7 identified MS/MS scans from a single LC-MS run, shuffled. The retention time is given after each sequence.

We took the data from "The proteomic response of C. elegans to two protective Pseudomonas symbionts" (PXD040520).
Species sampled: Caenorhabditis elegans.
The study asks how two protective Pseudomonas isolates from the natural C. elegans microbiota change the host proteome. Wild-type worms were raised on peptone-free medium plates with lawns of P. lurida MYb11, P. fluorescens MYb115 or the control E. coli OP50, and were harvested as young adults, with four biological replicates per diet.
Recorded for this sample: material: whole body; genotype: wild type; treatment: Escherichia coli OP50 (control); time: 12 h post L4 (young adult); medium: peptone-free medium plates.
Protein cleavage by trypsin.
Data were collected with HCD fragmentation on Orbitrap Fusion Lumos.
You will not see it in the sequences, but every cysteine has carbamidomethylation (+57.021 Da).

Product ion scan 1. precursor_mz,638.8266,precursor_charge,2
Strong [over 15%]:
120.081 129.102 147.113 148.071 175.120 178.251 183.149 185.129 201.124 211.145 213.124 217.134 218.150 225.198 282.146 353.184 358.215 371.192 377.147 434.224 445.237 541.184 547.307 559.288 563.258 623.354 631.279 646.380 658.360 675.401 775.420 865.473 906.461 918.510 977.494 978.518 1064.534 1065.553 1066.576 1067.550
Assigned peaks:
147.113  y1 +K
218.150  y2 +A
434.224  y4 +SE
547.307  y5 +L
646.380  y6 +V
775.420  y7 +E
906.461  y8 +M
977.494  y9 +A
1064.534  y10 +S
213.124  b2 +[Acetyl]-AV
371.192  b4 +SA
631.279  b6 +ME
129.102  y1-H2O
201.124  y2-NH3
282.146  b3-H2O
353.184  b4-H2O
185.129  a2
Peptide call: [Acetyl]-AVSAMEVLSEAK
ID confidence: very high
Retention time: 141.3 min

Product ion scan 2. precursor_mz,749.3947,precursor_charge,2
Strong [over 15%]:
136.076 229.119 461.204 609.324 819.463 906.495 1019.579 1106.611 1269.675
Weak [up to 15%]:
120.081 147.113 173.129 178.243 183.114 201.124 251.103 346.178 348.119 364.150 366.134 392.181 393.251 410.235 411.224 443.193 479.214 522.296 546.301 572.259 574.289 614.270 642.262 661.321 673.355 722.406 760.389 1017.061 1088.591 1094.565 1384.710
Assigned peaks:
147.113  y1 +K
393.251  y3 +FV
522.296  y4 +E
609.324  y5 +S
722.406  y6 +L
819.463  y7 +P
410.235  y7^2+
906.495  y8 +S
1019.579  y9 +I
1106.611  y10 +S
1269.675  y11 +Y
1384.710  y12 +D
229.119  b2 +LD
392.181  b3 +Y
479.214  b4 +S
1088.591  y10-H2O
461.204  b4-H2O
574.289  b5-H2O
661.321  b6-H2O
201.124  a2
251.103  YS internal
364.150  SEF internal
673.355  PLSEFV internal
120.081  imm. F
136.076  imm. Y
Peptide call: LDYSISPLSEFVK
ID confidence: very high
Retention time: 139.2 min

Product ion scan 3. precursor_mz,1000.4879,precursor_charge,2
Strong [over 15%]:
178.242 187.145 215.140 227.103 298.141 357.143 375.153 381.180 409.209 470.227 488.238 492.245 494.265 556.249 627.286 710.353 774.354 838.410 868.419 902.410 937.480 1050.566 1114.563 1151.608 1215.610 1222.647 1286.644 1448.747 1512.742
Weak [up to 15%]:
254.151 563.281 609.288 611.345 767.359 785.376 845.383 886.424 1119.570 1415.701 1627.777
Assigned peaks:
409.209  y3 +FDK
556.249  y4 +M[Oxidation]
627.286  y5 +A
774.354  y6 +F
845.383  y7 +A
902.410  y8 +G
1114.563  y10 +IV
1215.610  y11 +T
1286.644  y12 +A
1415.701  y13 +E
1512.742  y14 +P
1627.777  y15 +D
215.140  b2 +LT
488.238  b5 +GTD
785.376  b8 +PEA
886.424  b9 +T
563.281  y5-CH4SO
710.353  y6-CH4SO
838.410  y8-CH4SO
937.480  y9-CH4SO
492.245  y9-H2O^2+
1050.566  y10-CH4SO
1151.608  y11-CH4SO
1222.647  y12-CH4SO
1448.747  y14-CH4SO
254.151  b3-H2O
470.227  b5-H2O
767.359  b8-H2O
868.419  b9-H2O
187.145  a2
227.103  PE internal
298.141  PEA internal
375.153  TGTD internal
611.345  PEATIV internal
Peptide call: LTGTDPEATIVGAFAM[Oxidation]FDK
ID confidence: very high
Retention time: 151.8 min

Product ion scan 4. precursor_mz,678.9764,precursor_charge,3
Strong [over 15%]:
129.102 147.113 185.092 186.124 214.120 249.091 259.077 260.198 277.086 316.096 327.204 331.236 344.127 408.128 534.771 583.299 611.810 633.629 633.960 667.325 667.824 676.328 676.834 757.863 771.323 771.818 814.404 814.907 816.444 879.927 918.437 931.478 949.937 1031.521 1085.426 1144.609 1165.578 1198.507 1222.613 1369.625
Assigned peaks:
147.113  y1 +K
260.198  y2 +I
331.236  y3 +A
816.444  y8
931.478  y9 +D
534.771  y10^2+ +H
583.299  y11^2+ +P
1222.613  y12 +G
611.810  y12^2+
676.328  y13^2+ +E
757.863  y14^2+ +Y
814.404  y15^2+ +L
879.927  y16^2+ +M
277.086  b2 +M[Oxidation]E
408.128  b3 +M
129.102  y1-H2O
667.325  y13-H2O^2+
667.824  y13-NH3^2+
259.077  b2-H2O
344.127  b3-CH4SO
249.091  a2
676.834  y13^2+ 13C
814.907  y15^2+ 13C
Peptide call: M[Oxidation]EMLYEGPHDDEAAVAIK
ID confidence: very high
Probably co-isolated: NVIIEQSWGSPK, charge 2, m/z 679.36; its peaks: b2 214.120, b3 327.204, y8 918.437, y9 1031.521, y10 1144.609
Retention time: 90.4 min

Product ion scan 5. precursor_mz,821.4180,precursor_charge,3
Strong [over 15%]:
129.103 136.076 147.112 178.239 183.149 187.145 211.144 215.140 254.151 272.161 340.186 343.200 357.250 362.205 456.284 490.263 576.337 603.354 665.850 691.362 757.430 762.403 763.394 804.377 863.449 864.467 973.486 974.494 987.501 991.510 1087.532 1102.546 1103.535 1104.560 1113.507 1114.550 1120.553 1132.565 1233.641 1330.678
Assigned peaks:
147.112  y1 +K
362.205  y3 +SQ
576.337  y5 +TI
691.362  y6 +D
762.403  y7 +A
863.449  y8 +T
991.510  y9 +Q
1120.553  y10 +E
1233.641  y11 +L
1330.678  y12 +P
665.850  y12^2+
215.140  b2 +LT
272.161  b3 +G
456.284  b5 +LA
603.354  b6 +F
1132.565  b11
129.103  y1-H2O
1102.546  y10-H2O
1103.535  y10-NH3
1087.532  y20-NH3^2+
254.151  b3-H2O
757.430  b8-H2O
1114.550  b11-H2O
187.145  a2
183.149  PL-CO internal
211.144  PL internal
340.186  PLE internal
343.200  TGLA internal
Peptide call: LTGLAFTAQDNPLEQTADTISQK
ID confidence: very high
Retention time: 137.4 min

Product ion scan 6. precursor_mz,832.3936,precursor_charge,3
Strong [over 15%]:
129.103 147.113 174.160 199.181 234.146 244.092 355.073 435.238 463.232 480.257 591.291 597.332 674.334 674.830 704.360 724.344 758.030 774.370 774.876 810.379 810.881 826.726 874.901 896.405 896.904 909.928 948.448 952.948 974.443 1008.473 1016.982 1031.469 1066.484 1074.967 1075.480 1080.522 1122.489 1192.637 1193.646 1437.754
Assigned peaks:
147.113  y1 +K
234.146  y2 +S
674.334  y12^2+
774.370  y14^2+ +AE
896.405  y16^2+ +ED
952.948  y17^2+ +L
1016.982  y18^2+ +Q
463.232  b4
591.291  b5 +Q
948.448  b8 +LED
810.379  b14^2+
909.928  b16^2+ +QA
974.443  b17^2+ +E
1031.469  b18^2+ +N
1074.967  b19^2+ +S
129.103  y1-H2O
1008.473  y18-NH3^2+
435.238  a4
826.726  prec-NH3^3+
244.092  DQ internal
480.257  LTHQ internal
674.830  y12^2+ 13C
774.876  y14^2+ 13C
810.881  b14^2+ 13C
896.904  y16^2+ 13C
Peptide call: [Gln->pyro-Glu]-QLTHQLEDAEERADQAENSLSK
ID confidence: very high
Retention time: 114.9 min

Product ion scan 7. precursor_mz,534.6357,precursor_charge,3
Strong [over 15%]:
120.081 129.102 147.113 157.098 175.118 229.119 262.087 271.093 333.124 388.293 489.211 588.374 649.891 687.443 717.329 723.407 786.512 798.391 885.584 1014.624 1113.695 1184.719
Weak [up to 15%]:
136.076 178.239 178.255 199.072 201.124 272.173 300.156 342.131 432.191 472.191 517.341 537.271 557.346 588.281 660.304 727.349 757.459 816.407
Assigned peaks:
147.113  y1 +K
388.293  y3 +LK
517.341  y4 +E
588.374  y5 +A
687.443  y6 +V
786.512  y7 +V
885.584  y8 +V
1014.624  y9 +E
1113.695  y10 +V
557.346  y10^2+
1184.719  y11 +A
649.891  y12^2+ +N
723.407  y13^2+ +M[Oxidation]
157.098  b2 +GV
489.211  b5 +M[Oxidation]NA
588.281  b6 +V
717.329  b7 +E
816.407  b8 +V
472.191  b5-NH3
798.391  b8-H2O
129.102  a2
201.124  VE-CO internal
229.119  VE internal
262.087  M[Oxidation]N internal
300.156  AVE internal
333.124  M[Oxidation]NA internal
432.191  VM[Oxidation]NA internal
Peptide call: GVM[Oxidation]NAVEVVVAELKK
ID confidence: very high
Retention time: 119.6 min